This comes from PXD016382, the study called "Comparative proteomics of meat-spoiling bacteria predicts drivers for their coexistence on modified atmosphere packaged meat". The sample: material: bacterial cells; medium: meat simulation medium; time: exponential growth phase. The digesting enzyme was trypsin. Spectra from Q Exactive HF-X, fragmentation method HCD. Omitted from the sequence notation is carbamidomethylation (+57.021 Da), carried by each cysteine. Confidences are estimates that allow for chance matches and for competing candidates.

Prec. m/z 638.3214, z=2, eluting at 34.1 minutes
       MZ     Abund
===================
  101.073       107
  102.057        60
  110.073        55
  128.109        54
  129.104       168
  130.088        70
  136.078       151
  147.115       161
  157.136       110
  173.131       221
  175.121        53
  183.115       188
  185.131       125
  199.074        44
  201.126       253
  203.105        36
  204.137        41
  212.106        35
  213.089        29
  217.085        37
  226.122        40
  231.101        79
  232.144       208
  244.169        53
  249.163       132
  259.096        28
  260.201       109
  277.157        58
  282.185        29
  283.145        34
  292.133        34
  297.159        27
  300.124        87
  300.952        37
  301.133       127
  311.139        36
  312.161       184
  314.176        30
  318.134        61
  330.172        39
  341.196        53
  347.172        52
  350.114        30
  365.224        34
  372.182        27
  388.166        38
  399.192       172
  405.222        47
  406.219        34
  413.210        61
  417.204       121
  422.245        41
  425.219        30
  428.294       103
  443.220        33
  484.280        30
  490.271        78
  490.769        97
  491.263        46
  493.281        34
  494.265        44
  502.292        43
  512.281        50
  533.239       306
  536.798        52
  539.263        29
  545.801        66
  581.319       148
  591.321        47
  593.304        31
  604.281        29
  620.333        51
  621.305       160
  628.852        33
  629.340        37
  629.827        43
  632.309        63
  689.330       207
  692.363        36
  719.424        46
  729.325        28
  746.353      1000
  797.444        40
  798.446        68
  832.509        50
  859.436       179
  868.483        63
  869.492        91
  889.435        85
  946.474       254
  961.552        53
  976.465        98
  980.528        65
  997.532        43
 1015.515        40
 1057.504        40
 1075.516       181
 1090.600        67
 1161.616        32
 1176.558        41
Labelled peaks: y1 (175.121); y2 (232.144); y3 (347.172); y5 (533.239); y6 (632.309); y7 (689.330); y8 (746.353); y9 (859.436); y10 (946.474); y11 (1075.516); y12 (1176.558); b2 (201.126); b3 (330.172); b4 (417.204); y8-NH3 (729.325); y11-H2O (1057.504); b2-H2O (183.115); b3-H2O (312.161); b4-H2O (399.192); b5-H2O (512.281); a2 (173.131); internal-ES-H2O (199.074); internal-TE-CO (203.105); internal-TE-H2O (213.089); internal-ES (217.085); internal-TE (231.101); internal-TES-H2O (300.124); internal-TES (318.134); imm. E (102.057)
Best hit: VTESIGGVGEDGR
Confidence: 99%
Next best: -
Error: +14.1 ppm; Matched intensity: 50%; Backbone bonds with an ion: 11 of 12; Specificity: one end was not made by the enzyme; Order not fixed by the main ion series: G9-E10